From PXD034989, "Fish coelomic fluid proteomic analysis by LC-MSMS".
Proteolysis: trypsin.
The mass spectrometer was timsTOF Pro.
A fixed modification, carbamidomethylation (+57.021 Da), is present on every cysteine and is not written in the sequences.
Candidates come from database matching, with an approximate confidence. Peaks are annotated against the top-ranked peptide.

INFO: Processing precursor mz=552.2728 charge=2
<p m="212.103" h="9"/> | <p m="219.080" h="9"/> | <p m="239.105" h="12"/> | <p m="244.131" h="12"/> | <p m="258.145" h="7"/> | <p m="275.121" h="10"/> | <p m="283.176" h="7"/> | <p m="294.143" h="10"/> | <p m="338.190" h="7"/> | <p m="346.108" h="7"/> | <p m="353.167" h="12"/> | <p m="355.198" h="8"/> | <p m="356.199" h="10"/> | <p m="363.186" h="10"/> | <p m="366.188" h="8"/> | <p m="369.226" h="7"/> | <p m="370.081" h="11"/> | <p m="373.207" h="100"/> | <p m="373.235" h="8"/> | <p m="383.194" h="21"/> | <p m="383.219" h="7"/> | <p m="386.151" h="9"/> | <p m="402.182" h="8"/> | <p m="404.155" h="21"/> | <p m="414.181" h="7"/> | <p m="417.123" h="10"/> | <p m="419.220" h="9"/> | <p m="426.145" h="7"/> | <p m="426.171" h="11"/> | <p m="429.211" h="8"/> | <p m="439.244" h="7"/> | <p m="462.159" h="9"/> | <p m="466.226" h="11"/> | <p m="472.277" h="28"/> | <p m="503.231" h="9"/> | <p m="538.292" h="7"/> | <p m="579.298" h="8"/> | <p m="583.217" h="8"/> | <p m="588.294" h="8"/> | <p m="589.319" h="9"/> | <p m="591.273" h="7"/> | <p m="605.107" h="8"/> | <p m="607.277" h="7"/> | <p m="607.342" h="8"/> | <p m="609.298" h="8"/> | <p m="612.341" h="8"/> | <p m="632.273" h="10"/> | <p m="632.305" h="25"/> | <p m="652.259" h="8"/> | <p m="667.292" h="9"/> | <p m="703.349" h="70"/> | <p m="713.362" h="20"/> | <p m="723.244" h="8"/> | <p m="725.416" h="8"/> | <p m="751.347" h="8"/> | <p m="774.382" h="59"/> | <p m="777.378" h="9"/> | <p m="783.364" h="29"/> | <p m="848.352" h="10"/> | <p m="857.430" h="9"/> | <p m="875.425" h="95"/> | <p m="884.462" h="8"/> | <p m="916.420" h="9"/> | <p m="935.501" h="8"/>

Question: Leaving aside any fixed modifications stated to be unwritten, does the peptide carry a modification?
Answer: No modification to report.

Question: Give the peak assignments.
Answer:
m/z 373.207: y3+
m/z 472.277: y4+
m/z 632.305: y5+
m/z 703.349: y6+
m/z 774.382: y7+
m/z 875.425: y8+
m/z 632.273: b6+
m/z 258.145: y2-H2O+
m/z 355.198: y3-H2O+
m/z 857.430: y8-H2O+
m/z 429.211: y8-H2O++
m/z 383.194: b4-H2O+
m/z 244.131: internal TAA
m/z 402.182: internal AACV

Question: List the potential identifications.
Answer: EVTAACVPEK
Confidence in the match: high, 99%
Close rivals: none found

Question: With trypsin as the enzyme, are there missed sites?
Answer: No site was missed.

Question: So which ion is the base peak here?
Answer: Ion: y3+. m/z: 373.207. Corresponds to the last 3 residues (PEK), charge 1+.

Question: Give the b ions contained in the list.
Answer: b6.

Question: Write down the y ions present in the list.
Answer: y3, y4, y5, y6, y7 and y8.